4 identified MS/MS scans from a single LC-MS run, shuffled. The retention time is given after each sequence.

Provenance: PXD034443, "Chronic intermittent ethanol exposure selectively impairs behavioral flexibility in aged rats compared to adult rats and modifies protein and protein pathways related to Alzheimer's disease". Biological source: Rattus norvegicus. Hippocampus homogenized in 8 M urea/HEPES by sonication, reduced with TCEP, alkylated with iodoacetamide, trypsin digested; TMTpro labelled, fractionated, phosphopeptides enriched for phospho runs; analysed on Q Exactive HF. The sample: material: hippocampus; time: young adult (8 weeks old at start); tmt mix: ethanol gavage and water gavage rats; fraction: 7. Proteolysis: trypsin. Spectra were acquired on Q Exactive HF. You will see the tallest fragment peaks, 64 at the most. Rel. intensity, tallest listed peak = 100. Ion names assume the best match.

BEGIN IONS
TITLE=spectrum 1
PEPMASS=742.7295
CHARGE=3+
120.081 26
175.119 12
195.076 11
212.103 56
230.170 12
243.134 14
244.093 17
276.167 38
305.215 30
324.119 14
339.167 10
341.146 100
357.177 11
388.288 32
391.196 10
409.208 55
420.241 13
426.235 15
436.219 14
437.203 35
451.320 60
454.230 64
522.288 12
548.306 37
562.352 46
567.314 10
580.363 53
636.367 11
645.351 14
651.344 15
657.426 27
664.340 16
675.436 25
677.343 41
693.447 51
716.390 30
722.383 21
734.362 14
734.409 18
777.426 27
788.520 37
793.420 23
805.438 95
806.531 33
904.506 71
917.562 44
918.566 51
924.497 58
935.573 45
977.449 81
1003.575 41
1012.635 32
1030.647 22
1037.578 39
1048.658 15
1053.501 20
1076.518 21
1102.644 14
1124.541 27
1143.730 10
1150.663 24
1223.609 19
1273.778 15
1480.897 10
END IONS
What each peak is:
- b6, 977.449
- y7, 924.497
- b3, 677.343
- y8, 1037.578
- whole tag, 305.215
- y6, 777.426
- immonium F, 120.081
- y9, 1150.663
- b7, 1076.518
- y5, 664.340
- b4, 734.362
- b1, 420.241
- y1, 175.119
Leading candidate: [+304.2071]-DQEGQDVLLFIDNIFR
Conf.: 0.99
RT (min): 107.8

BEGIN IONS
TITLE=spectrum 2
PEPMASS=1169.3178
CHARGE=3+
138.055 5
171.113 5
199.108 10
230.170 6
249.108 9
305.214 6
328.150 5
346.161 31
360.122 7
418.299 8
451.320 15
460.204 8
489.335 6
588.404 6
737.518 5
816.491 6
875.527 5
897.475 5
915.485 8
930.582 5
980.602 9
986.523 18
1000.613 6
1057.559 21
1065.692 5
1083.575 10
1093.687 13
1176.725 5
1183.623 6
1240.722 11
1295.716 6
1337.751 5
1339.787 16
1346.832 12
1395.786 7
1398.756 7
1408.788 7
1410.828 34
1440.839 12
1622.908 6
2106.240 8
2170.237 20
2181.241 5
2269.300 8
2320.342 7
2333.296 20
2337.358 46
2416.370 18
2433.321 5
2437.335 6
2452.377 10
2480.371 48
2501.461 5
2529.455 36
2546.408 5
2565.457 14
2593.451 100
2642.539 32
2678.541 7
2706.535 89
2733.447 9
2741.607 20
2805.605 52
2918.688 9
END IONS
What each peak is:
- b14, 2593.451
- b15, 2706.535
- b16, 2805.605
- b13, 2480.371
- b14-CH4SO, 2529.455
- b7, 1410.828
- b15-CH4SO, 2642.539
- y3, 346.161
- b16-CH4SO, 2741.607
- b11, 2170.237
- b12, 2333.296
- b13-CH4SO, 2416.370
- b6, 1339.787
- a14, 2565.457
- b4, 1093.687
- b7-CH4SO, 1346.832
- b5, 1240.722
- int(PT), 199.108
- a13, 2452.377
- b17, 2918.688
- b3, 980.602
- y2, 249.108
- b11-CH4SO, 2106.240
- y4, 460.204
- b12-CH4SO, 2269.300
- a15, 2678.541
- b9, 1622.908
- whole tag, 305.214
- int(VA), 171.113
- b5-CH4SO, 1176.725
- a4, 1065.692
- b1, 737.518
- y3-H2O, 328.150
Leading candidate: [+304.2071]-K[+304.2071]NEIM[+15.9949]VAPDK[+304.2071]DYFLIVIQNPTE
Conf.: 0.99
RT (min): 99.1

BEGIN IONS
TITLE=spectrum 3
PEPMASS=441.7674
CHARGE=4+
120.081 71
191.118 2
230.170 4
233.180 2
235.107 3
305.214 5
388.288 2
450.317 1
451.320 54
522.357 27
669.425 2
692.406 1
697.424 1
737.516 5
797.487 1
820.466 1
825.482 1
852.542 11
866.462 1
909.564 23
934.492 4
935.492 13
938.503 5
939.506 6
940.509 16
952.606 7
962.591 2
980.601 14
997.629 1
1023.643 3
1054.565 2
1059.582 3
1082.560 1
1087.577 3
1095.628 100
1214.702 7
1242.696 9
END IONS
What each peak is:
- b5, 1095.628
- immonium F, 120.081
- y1, 451.320
- y2, 522.357
- b3, 909.564
- b4, 980.601
- b2, 852.542
- b6, 1242.696
- a6, 1214.702
- a4, 952.606
- b1, 737.516
- whole tag, 305.214
- y3, 669.425
- b4-H2O, 962.591
Leading candidate: [+304.2071]-K[+304.2071]DGADFAK[+304.2071]
Conf.: 0.99
RT (min): 49.4

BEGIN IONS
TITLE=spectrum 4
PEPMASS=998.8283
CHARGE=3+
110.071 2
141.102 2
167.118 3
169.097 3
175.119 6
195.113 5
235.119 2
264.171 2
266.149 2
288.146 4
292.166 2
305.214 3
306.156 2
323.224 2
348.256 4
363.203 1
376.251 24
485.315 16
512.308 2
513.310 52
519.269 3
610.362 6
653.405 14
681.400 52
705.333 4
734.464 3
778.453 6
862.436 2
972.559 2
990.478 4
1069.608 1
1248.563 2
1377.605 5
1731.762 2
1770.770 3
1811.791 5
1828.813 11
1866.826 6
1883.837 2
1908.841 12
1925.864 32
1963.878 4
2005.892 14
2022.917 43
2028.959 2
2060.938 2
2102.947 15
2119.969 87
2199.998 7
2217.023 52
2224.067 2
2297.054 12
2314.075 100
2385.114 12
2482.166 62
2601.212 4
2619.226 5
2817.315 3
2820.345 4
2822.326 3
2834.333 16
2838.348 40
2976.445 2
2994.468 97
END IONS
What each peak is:
- y20, 2314.075
- prec, 2994.468
- y18, 2119.969
- y22, 2482.166
- y19, 2217.023
- b2, 513.310
- b4, 681.400
- y17, 2022.917
- y16, 1925.864
- b1, 376.251
- a2, 485.315
- y18-NH3, 2102.947
- a4, 653.405
- y17-NH3, 2005.892
- y16-NH3, 1908.841
- y21, 2385.114
- y20-NH3, 2297.054
- y15, 1828.813
- y19-NH3, 2199.998
- b5, 778.453
- y1, 175.119
- b3, 610.362
- y15-NH3, 1811.791
- y11, 1377.605
- int(PP), 195.113
- y23, 2619.226
- y8, 990.478
- a1, 348.256
- y23-H2O, 2601.212
- y6, 705.333
- b23, 2820.345
- int(PP-CO), 167.118
- int(PA), 169.097
- whole tag, 305.214
- y4, 519.269
- int(HP), 235.119
- immonium H, 110.071
- int(HPA), 306.156
- b7, 972.559
- y14, 1731.762
- int(PAP), 266.149
- y10, 1248.563
- int(PA-CO), 141.102
- int(PPP), 292.166
- int(PAPP), 363.203
- b8, 1069.608
Leading candidate: [+304.2071]-AHPAPPPPPPPQEEEEERGEC[+57.0215]LAR
Conf.: 0.99
RT (min): 42.3